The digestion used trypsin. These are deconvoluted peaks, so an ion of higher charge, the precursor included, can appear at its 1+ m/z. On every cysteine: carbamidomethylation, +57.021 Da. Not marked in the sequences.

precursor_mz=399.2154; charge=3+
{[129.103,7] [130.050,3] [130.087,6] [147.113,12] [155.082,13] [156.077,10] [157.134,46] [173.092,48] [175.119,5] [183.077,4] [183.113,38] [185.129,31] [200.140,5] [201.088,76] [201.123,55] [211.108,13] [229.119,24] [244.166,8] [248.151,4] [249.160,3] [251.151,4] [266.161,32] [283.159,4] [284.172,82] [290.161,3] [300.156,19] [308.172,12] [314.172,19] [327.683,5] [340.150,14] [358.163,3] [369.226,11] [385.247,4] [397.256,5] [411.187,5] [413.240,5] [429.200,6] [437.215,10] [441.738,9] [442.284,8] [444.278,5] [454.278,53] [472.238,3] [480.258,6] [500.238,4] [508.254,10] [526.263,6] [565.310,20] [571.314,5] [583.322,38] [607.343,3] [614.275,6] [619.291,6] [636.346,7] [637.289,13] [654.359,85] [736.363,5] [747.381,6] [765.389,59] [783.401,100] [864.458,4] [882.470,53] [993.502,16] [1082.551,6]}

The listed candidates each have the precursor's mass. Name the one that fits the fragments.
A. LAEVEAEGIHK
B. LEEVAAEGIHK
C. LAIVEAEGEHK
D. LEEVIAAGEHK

Pick A, LAEVEAEGIHK. The matched b and y ions number 14 for A, 8 for B, 4 for C and 3 for D.

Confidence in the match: secure, 99%
Assigned peaks: 147.113 y_1, 284.172 y_2, 397.256 y_3, 454.278 y_4, 583.322 y_5, 654.359 y_6, 327.683 y_6^2+, 783.401 y_7, 882.470 y_8, 441.738 y_8^2+, 1082.551 y_10, 185.129 b_2, 314.172 b_3, 413.240 b_4, 129.103 y_1-18, 130.087 y_1-17, 266.161 y_2-18, 565.310 y_5-18, 283.159 y_5-18^2+, 636.346 y_6-18, 765.389 y_7-18, 864.458 y_8-18, 993.502 y_9-18, 157.134 a_2, 385.247 a_4, 173.092 int AE-28, 183.077 int AE-18, 201.088 int AE, 201.123 int EV-28, 211.108 int EV-18, 229.119 int EV, 251.151 int IH, 300.156 int AEV, 308.172 int GIH, 340.150 int EVE-18, 358.163 int EVE, 429.200 int AEVE, 437.215 int EGIH